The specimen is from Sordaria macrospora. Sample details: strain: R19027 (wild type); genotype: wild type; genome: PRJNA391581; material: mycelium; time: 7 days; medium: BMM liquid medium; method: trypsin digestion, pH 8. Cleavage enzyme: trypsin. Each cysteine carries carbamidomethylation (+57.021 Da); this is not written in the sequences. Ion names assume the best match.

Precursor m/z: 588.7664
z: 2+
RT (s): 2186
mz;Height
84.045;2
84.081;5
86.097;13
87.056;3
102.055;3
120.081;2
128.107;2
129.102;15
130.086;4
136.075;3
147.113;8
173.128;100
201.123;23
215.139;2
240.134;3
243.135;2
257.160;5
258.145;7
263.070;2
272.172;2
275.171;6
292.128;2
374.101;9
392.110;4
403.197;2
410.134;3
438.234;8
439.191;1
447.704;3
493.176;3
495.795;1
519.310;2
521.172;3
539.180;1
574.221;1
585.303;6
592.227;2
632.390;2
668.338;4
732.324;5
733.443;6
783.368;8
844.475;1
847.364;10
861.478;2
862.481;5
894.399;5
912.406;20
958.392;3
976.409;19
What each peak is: 147.113 is y1+ +K, 275.171 is y2+ +Q, 438.234 is y3+ +Y, 585.303 is y4+ +F, 847.364 is y6+ +DM(ox), 976.409 is y7+ +E, 201.123 is b2+ +SL, 592.227 is b5+ +EDM(ox), 129.102 is y1-H2O+, 130.086 is y1-NH3+, 257.160 is y2-H2O+, 258.145 is y2-NH3+, 668.338 is y5-CH4SO+, 783.368 is y6-CH4SO+, 912.406 is y7-CH4SO+, 958.392 is y7-H2O+, 574.221 is b5-H2O+, 173.128 is a2+, 215.139 is internal-LE-CO, 243.135 is internal-LE, 263.070 is internal-DM(ox), 292.128 is internal-YQ, 374.101 is internal-EDM(ox)-H2O, 392.110 is internal-EDM(ox), 410.134 is internal-DM(ox)F, 539.180 is internal-EDM(ox)F, 84.045 is imm(E-H2O), 84.081 is imm(K-NH3), 86.097 is imm(L/I), 102.055 is imm(E), 120.081 is imm(F), 136.075 is imm(Y)
Putative peptide: SLEDM(ox)FYQK
Assignment confidence: 0.99
Runners-up: none in contention
Error: +1.2 ppm
Matched intensity: 85%
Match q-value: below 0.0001
Stretches of unproven order: S1-L2, D4-M5